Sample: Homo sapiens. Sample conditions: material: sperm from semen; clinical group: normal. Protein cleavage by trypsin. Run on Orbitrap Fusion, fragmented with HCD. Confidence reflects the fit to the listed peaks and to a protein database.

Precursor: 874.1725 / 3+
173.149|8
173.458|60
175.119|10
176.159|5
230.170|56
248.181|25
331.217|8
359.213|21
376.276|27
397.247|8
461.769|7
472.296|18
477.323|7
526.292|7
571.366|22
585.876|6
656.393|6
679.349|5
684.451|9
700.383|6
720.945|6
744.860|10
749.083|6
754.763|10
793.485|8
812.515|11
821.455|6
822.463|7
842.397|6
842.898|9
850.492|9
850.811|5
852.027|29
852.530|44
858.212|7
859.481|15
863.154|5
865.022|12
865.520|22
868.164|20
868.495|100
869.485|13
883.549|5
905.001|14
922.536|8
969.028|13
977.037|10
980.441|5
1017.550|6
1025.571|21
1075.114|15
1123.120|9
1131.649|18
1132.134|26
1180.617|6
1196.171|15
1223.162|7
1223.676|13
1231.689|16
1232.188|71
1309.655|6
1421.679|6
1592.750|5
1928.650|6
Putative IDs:
1) [+229.1629]-ELVLQAAK[+229.1629]EEEENFRK[+229.1629]: 99%
Mods: a TMT 6/10/11-plex tag on the N-terminus, a TMT 6/10/11-plex tag on K8 and a TMT 6/10/11-plex tag on K16
Precursor mass error: +4.4 ppm
Share of listed intensity explained: 47%
Bonds covered: 12 of 15
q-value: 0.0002
From protein: Meiosis-specific nuclear structural protein 1 (MNS1, Q8NEH6)
Protein positions: 362-377
Taxon: Homo sapiens
Precursor neutral mass: 2619.496 Da
Order not fixed by the main ion series: A7-K8, N13-R15
Identified fragments: 230.170 whole tag; 331.217 a1; 359.213 b1; 376.276 y1; 397.247 y4^2; 461.769 y5^2; 472.296 b2; 526.292 y6^2; 571.366 b3; 684.451 b4; 720.945 b9^2; 754.763 y15^3; 793.485 y4; 812.515 b5; 868.164 precursor-H2O^3; 868.495 precursor-NH3^3; 869.485 y10^2; 883.549 b6; 905.001 y11^2; 922.536 y5; 969.028 y12^2; 1025.571 y13^2; 1075.114 y14^2; 1123.120 b15^2; 1131.649 y15^2; 1180.617 y7; 1309.655 y8